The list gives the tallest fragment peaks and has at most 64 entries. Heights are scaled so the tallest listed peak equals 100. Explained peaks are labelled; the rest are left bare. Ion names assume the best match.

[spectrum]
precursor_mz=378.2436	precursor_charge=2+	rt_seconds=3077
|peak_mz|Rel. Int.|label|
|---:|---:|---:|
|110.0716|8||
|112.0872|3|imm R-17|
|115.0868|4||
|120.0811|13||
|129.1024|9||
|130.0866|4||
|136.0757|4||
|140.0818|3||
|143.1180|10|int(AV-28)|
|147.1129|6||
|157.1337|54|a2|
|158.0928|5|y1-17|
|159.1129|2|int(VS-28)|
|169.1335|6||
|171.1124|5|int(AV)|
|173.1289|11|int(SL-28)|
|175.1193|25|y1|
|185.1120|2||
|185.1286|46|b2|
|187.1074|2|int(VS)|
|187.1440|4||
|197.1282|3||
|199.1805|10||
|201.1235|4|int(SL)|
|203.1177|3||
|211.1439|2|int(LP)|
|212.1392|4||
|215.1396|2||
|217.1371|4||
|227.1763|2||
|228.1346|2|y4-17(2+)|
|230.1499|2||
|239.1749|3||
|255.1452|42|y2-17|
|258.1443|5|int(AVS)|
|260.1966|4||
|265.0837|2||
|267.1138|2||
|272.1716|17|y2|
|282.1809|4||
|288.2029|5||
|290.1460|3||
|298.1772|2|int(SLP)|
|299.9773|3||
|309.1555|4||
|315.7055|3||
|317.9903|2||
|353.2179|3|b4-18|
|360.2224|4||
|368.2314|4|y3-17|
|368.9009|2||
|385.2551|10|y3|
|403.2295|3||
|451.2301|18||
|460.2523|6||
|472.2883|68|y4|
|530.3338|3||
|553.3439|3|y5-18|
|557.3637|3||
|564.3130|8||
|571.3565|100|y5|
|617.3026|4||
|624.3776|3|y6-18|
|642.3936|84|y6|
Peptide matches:
1. IAVSLPR, 0.99
Mods: none
Intensity explained: 74%
Backbone bonds with an ion: 6 of 6
From protein: Small G protein signaling modulator 3 (SGSM3, Q96HU1)
Location: 97-103
Organism: Homo sapiens
Order not shown by the fragments: none

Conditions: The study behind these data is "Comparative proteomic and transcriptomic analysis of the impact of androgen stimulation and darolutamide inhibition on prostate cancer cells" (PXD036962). The sample is from Homo sapiens. Sample conditions: strain: VCaP; material: prostate cancer cell line. The peptides come from proteins digested with trypsin. Instrument used: Q Exactive Plus. Fragmentation used: HCD.